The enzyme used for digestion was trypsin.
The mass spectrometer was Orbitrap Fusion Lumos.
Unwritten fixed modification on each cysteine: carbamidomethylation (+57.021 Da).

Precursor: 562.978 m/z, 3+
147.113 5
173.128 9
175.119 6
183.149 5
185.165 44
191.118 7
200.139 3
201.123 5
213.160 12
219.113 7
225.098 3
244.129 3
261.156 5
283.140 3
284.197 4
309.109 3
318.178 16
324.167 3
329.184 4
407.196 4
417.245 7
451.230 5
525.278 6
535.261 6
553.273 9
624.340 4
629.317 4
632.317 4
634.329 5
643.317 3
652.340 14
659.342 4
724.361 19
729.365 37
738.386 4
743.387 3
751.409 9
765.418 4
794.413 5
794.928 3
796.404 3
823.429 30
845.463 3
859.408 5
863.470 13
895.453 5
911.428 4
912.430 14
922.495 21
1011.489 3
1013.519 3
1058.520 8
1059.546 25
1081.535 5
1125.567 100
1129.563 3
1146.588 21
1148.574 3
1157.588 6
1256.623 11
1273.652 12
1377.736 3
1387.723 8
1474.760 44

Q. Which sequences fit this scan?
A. {"VLSIQSHVVSGYVGNK": 0.99}

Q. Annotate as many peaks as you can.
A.
m/z 1474.76: y14
m/z 185.17: a2
m/z 729.37: y14-NH3^2+
m/z 823.43: y8
m/z 1059.55: y10
m/z 922.50: y9
m/z 1146.59: y11
m/z 724.36: y7
m/z 318.18: y3
m/z 213.16: b2
m/z 1256.62: y12-H2O
m/z 173.13: LS-CO internal
m/z 1387.72: y13
m/z 417.25: y4
m/z 147.11: y1
m/z 201.12: LS internal
m/z 261.16: y2
m/z 765.42: b7
m/z 629.32: y12-NH3^2+
m/z 329.18: SIQ internal
m/z 244.13: y2-NH3
m/z 1129.56: y11-NH3
m/z 324.17: SHV internal
m/z 225.10: SH internal